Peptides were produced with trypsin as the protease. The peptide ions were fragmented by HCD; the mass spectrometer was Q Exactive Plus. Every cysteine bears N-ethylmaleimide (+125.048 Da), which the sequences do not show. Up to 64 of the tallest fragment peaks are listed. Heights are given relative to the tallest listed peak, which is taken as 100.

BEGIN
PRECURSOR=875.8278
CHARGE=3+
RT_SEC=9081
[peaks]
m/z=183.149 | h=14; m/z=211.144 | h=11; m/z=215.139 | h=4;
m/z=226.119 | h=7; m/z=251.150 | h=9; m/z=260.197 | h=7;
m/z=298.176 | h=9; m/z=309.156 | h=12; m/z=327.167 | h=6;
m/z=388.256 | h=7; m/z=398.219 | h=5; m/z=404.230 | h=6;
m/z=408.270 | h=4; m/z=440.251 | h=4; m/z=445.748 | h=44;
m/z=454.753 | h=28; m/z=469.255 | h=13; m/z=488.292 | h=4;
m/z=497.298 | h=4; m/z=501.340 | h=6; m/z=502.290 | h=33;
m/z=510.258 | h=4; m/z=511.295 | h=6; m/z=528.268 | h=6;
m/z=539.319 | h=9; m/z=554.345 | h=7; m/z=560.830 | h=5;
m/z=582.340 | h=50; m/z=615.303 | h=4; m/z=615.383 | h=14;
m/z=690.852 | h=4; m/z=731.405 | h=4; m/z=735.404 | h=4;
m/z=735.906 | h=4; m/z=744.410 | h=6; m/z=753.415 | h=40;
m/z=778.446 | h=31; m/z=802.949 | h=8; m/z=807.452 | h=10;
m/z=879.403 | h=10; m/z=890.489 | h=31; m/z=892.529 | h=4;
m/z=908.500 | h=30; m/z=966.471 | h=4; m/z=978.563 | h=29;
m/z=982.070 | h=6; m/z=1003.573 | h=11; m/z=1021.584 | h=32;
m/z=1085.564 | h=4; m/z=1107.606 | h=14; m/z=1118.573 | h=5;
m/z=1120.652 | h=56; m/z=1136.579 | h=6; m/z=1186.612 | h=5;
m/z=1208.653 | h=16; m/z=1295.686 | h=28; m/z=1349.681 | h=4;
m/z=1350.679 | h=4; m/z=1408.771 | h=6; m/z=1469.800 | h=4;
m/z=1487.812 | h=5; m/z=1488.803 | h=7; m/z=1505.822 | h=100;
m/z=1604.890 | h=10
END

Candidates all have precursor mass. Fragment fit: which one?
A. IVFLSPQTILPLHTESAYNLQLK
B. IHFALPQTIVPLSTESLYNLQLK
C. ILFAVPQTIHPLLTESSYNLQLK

Selected: B, IHFALPQTIVPLSTESLYNLQLK. Count the b and y ions that match: 5 for A, 26 for B and 11 for C.

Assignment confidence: 99%
Peaks accounted for:
260.197,y2 +LK
388.256,y3 +Q
501.340,y4 +L
615.383,y5 +N
778.446,y6 +Y
978.563,y8 +SL
1107.606,y9 +E
1208.653,y10 +T
1295.686,y11 +S
1408.771,y12 +L
1505.822,y13 +P
753.415,y13++
1604.890,y14 +V
802.949,y14++
251.150,b2 +IH
398.219,b3 +F
469.255,b4 +A
582.340,b5 +L
807.452,b7 +PQ
404.230,b7++
908.500,b8 +T
454.753,b8++
1021.584,b9 +I
511.295,b9++
1120.652,b10 +V
560.830,b10++
1487.812,y13-H2O
1488.803,y13-NH3
744.410,y13-H2O++
890.489,b8-H2O
445.748,b8-H2O++
1003.573,b9-H2O
502.290,b9-H2O++
554.345,a5
183.149,int. LP-CO
211.144,int. LP
215.139,int. TI
226.119,int. PQ
298.176,int. PLS
309.156,int. PQT-H2O
327.167,int. PQT
440.251,int. LPQT
528.268,int. PLSTE
539.319,int. PQTIV
615.303,int. PLSTES